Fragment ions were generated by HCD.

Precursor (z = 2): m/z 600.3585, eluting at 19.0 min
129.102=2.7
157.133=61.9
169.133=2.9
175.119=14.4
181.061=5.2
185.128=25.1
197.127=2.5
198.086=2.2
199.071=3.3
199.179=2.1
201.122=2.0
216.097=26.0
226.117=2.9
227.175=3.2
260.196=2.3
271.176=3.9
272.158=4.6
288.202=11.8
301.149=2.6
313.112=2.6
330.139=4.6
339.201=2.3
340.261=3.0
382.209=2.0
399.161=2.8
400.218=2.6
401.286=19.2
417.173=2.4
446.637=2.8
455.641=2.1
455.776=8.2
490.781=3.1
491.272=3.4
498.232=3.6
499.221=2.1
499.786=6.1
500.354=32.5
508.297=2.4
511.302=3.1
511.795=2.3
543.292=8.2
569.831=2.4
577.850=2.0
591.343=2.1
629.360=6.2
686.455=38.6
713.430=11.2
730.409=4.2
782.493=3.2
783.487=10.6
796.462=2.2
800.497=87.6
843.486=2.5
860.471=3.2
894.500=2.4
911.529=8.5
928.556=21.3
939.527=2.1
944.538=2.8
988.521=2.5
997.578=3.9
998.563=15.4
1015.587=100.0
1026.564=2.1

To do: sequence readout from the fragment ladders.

The precursor sits at m/z 600.3585 with charge 2+, so the neutral mass is 1198.702 Da.

y series, read from the C-terminus, starting from water plus a proton (19.018):
y1 175.119: +156.101 = R
y2 288.202: +113.083 = L/I
y3 401.286: +113.084 = L/I
y4 500.354: +99.068 = V
y6 686.455: +186.101 = a gap that fits S + V (order open)
y7 800.497: +114.042 = N
y8 928.556: +128.059 = Q
y9 1015.587: +87.031 = S
Difference between MH+ and the last y ion: 184.12 = a gap that fits A + L/I (order open)

Starting from a proton (1.007), the b series reads from the N-terminus:
b2 185.128: +184.121 = a gap that fits A + L/I (order open)
b3 272.158: +87.030 = S
b4 400.218: +128.060 = Q

These steps get as far as {184.121}SQN{186.101}VLLR, leaving the gaps open. L stands for leucine or isoleucine, which have the same mass.

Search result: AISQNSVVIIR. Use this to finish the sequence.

184.121 Da is AI, whose residues add up to 184.121.
186.101 Da is SV, whose residues add up to 186.100.
The whole peptide comes to 1198.703 Da, against 1198.702 measured.

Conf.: almost certain
Peak identities: 157.133 (a2) | 175.119 (y1) | 185.128 (b2) | 198.086 (int SQ-H2O) | 199.179 (int II-CO) | 201.122 (int IS) | 216.097 (int SQ) | 227.175 (int II) | 271.176 (y2-NH3) | 272.158 (b3) | 288.202 (y2) | 301.149 (int NSV) | 330.139 (int SQN) | 382.209 (b4-H2O) | 400.218 (b4) | 401.286 (y3) | 417.173 (int SQNS) | 455.776 (y8-H2O 2+) | 499.786 (y9-NH3 2+) | 500.354 (y4) | 508.297 (y9 2+) | 686.455 (y6) | 782.493 (y7-H2O) | 800.497 (y7) | 894.500 (b9-H2O) | 911.529 (y8-NH3) | 928.556 (y8) | 997.578 (y9-H2O) | 998.563 (y9-NH3) | 1015.587 (y9)